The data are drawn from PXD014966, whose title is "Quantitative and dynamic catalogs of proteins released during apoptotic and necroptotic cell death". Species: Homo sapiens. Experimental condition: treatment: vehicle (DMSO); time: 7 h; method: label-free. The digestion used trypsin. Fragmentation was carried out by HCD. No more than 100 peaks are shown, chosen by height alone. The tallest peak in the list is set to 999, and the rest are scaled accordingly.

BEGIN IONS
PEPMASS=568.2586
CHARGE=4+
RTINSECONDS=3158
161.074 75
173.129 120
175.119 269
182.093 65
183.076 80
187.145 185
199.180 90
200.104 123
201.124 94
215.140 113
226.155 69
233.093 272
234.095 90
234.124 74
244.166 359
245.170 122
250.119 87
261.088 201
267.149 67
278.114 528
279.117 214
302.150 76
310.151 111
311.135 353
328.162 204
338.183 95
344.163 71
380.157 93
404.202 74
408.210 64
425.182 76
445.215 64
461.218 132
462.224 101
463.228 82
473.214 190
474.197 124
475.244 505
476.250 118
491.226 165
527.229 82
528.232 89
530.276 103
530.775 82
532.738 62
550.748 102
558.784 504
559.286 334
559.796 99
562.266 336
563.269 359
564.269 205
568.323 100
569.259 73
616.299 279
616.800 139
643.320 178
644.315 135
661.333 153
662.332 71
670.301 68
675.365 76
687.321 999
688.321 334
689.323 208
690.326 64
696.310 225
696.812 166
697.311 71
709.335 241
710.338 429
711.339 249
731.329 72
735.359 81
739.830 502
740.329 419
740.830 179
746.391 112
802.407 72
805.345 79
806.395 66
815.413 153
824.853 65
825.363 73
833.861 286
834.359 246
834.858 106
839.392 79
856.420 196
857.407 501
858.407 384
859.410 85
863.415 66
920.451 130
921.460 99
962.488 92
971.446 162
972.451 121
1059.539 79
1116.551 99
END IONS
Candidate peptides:
#1 QAQYLGMSC(cam)DGPFKPDHYR (99%)
Modified residues: carbamidomethylation on C9
Molecular formula: C99H144N28O30S2
Mass error: +0.4 ppm
Bond coverage: 16 of 18
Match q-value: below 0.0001
Protein's organism: Homo sapiens
Order not fixed by the main ion series: Q1-A2, P15-D16
Assignments:
175.119: y1
338.183: y2
475.244: y3
687.321: y5
344.163: y5++
815.413: y6
408.210: y6++
962.488: y7
1059.539: y8
530.276: y8++
1116.551: y9
558.784: y9++
616.299: y10++
696.310: y11++
739.830: y12++
805.345: y13++
833.861: y14++
200.104: b2
328.162: b3
491.226: b4
661.333: b6
670.301: y5-NH3
824.853: y14-H2O++
182.093: b2-H2O
183.076: b2-NH3
310.151: b3-H2O
311.135: b3-NH3
473.214: b4-H2O
474.197: b4-NH3
643.320: b6-H2O
644.315: b6-NH3
463.228: a4
226.155: internal-KP
302.150: internal-GPF
476.250: internal-AQYL
530.775: y8++ iso1
559.286: y9++ iso1
616.800: y10++ iso1
662.332: b6 iso1
688.321: y5 iso1
689.323: y5 iso2
690.326: y5 iso3
696.812: y11++ iso1
697.311: y11++ iso2
740.329: y12++ iso1
740.830: y12++ iso2
834.359: y14++ iso1
834.858: y14++ iso2